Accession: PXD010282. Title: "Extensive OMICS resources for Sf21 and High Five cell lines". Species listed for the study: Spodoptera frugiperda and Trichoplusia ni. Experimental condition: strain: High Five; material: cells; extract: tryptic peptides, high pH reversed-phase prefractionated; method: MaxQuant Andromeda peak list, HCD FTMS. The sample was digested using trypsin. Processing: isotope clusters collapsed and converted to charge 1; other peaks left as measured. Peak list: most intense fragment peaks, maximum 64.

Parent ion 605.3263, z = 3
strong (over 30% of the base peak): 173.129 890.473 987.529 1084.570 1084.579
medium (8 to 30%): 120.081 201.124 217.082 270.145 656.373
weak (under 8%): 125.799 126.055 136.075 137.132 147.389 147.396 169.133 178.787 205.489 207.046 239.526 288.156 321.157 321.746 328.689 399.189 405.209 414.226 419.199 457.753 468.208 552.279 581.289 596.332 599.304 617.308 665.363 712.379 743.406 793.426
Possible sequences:
  SLSISEIPPPQIFETR - 99%
Mods: none | Precursor error: -2.8 ppm | Cleavages seen: 9 of 15 | From protein: Dipeptidyl peptidase 9 isoform X1 (LOC113505436, A0A7E5WSV8) | Residues: 647-662 | Precursor neutral mass: 1812.957 Da
Fragment matches: y8 at 987.529; y7 at 890.473; y9 at 1084.579; a2 at 173.129; b2 at 201.124; immonium F at 120.081; b3-H2O at 270.145; int(SE) at 217.082; y5 at 665.363; y4 at 552.279; b3 at 288.156; y6 at 793.426; b6-H2O at 599.304; y3 at 405.209